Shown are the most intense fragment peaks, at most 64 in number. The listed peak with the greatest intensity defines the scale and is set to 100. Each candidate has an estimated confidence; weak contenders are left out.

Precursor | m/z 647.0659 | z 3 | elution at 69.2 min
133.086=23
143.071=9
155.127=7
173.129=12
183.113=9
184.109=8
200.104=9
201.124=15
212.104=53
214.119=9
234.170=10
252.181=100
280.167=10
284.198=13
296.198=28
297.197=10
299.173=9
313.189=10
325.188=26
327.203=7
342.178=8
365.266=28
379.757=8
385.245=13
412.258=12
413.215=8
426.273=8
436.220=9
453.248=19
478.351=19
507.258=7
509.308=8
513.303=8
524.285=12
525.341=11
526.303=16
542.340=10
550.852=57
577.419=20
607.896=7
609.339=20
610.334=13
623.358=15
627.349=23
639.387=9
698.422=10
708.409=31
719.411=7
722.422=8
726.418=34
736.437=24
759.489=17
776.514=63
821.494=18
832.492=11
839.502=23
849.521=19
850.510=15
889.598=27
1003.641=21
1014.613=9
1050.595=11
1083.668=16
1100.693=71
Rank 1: VTIAQGGVLPNIQAVLLPK(+8) - 99%
Mods: a heavy SILAC label on K19 | Calculated monoisotopic mass: 1938.1757 Da | Error: +0.1 ppm | Intensity explained: 79% | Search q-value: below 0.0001 | Observed mass: 1938.176 Da | Order not shown by the fragments: V1-T2, I3-A4, Q13-A14
Fragment ions:
155.127  y1
173.129  a2
183.113  b2-H2O
184.109  int PN-CO
200.104  int AQ
201.124  b2
212.104  int PN
214.119  int GGV
234.170  y2-H2O
252.181  y2
284.198  int AVL
296.198  b3-H2O
299.173  int QAV
313.189  int IAQ
325.188  int LPN
327.203  int GGVL
342.178  int QGGV
365.266  y3
385.245  b4
412.258  int IQAV
453.248  int PNIQ
478.351  y4
513.303  b5
524.285  int PNIQA
542.340  y10-NH3 2+
550.852  y10 2+
577.419  y5
609.339  b7-H2O
623.358  int PNIQAV
627.349  b7
698.422  a8
708.409  b8-H2O
726.418  b8
759.489  y7-NH3
776.514  y7
821.494  b9-H2O
839.502  b9
889.598  y8
1003.641  y9
1050.595  b11
1083.668  y10-NH3
1100.693  y10

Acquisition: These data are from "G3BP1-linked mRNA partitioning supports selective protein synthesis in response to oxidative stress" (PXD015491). Sample from Homo sapiens. For digestion, trypsin was used. Fragment spectra were generated by HCD and measured on Orbitrap Fusion Lumos.